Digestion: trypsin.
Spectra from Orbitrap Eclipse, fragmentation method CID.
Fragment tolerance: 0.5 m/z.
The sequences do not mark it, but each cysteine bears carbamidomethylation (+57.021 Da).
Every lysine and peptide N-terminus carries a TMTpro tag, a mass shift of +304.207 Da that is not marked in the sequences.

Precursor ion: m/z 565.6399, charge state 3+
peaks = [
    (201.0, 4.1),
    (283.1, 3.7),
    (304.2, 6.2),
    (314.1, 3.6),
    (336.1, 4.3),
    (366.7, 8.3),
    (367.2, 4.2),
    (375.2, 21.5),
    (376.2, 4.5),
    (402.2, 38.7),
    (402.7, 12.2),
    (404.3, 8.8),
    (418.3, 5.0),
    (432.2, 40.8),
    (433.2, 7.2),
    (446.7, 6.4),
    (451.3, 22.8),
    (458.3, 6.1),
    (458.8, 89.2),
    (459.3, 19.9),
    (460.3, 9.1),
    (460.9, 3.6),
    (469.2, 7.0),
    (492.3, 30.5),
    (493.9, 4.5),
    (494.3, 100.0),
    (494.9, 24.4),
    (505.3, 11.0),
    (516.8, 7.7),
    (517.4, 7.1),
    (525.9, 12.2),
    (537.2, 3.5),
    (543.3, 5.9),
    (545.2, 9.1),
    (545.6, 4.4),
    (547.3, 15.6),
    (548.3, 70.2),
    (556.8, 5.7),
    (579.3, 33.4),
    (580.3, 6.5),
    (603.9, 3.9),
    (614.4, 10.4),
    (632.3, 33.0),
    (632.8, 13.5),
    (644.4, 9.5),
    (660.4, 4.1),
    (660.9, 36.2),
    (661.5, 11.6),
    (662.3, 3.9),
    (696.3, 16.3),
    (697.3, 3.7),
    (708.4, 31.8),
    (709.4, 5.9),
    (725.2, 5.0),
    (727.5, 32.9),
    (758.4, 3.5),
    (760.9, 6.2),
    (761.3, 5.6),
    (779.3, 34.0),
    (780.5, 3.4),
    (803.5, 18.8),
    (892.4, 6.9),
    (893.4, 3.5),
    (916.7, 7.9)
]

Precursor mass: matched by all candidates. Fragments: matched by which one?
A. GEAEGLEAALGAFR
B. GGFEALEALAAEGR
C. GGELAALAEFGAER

GGELAALAEFGAER, candidate C.

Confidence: 0.99
Peaks accounted for: y(2) 304.2, y(3) 375.2, y(4) 432.2, y(5) 579.3, y(6) 708.4, y(7) 779.3, y(8) 892.4, y(8)²⁺ 446.7, b(3) 548.3, b(4) 661.5, b(5)²⁺ 366.7, b(6) 803.5, b(7) 916.7, b(7)²⁺ 458.8, b(8)²⁺ 494.3, b(10)²⁺ 632.3, b(11)²⁺ 660.9, b(12)²⁺ 696.3, b(13)²⁺ 760.9, y(3) iso1 376.2, y(4) iso1 433.2, y(5) iso1 580.3, b(4) iso1 662.3, y(6) iso1 709.4, y(7) iso1 780.5, y(8) iso1 893.4